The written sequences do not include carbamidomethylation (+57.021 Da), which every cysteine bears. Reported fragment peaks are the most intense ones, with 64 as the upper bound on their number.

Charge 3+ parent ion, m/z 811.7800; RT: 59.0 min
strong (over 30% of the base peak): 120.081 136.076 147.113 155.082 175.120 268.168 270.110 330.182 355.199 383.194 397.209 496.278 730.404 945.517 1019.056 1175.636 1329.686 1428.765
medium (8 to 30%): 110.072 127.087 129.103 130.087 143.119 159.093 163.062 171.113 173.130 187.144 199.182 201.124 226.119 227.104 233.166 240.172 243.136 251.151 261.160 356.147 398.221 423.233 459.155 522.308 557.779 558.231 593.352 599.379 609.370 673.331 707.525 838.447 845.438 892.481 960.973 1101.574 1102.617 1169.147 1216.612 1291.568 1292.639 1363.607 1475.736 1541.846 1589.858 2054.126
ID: PGLEPGDIIIVLDQKDHAVFTR
ID confidence: confident, 99%
Competing matches: none found
Modifications: none
Formula: C110H177N29O33
Error: +4.8 ppm
Intensity explained: 59%
Cleavages seen: 14 of 21
Protein: DnaJ homolog subfamily A member 1 (DNAJA1, P31689)
Location: 232-253
Species: Homo sapiens
Neutral mass: 2432.318 Da
Peak labels: 155.082 (b2) | 1019.056 (y18^2+) | 397.209 (b4) | 268.168 (b3) | 730.404 (y6) | 383.194 (internal-PGDI) | 270.110 (internal-PGD) | 120.081 (immonium F) | 175.120 (y1) | 1329.686 (y11) | 496.278 (internal-PGDII) | 1428.765 (y12) | 143.119 (internal-GL-CO) | 522.308 (y4) | 1101.574 (y9) | 1216.612 (y10) | 1541.846 (y13) | 171.113 (internal-GL) | 892.481 (b9) | 127.087 (a2) | 423.233 (y3) | 845.438 (y7) | 110.072 (immonium H) | 593.352 (y5) | 227.104 (internal-EP) | 240.172 (a3) | 243.136 (internal-LE)

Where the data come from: Origin (species): Homo sapiens. MS2 fragmentation method: HCD.